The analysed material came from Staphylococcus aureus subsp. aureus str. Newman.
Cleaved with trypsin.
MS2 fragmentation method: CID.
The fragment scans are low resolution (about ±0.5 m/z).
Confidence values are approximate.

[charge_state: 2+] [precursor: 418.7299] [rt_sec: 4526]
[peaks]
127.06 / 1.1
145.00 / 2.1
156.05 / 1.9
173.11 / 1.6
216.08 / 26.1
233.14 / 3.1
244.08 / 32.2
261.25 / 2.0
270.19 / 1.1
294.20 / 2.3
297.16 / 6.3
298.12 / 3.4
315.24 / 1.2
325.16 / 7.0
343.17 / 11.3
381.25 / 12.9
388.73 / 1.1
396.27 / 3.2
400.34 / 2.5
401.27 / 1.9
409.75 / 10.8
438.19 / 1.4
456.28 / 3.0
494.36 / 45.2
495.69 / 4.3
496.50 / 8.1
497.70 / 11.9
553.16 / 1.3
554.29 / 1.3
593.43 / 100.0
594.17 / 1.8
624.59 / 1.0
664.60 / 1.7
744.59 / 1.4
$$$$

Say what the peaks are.
y2 294.20
y3 381.25
y4 494.36
y5 593.43
y5++ 297.16
b2 244.08
b3 343.17
b4 456.28
b3-H2O 325.16
a1 145.00
a2 216.08
precursor-H2O++ 409.75

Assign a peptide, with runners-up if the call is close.
[+57.0215]-DAVLSFK
Match confidence: 0.85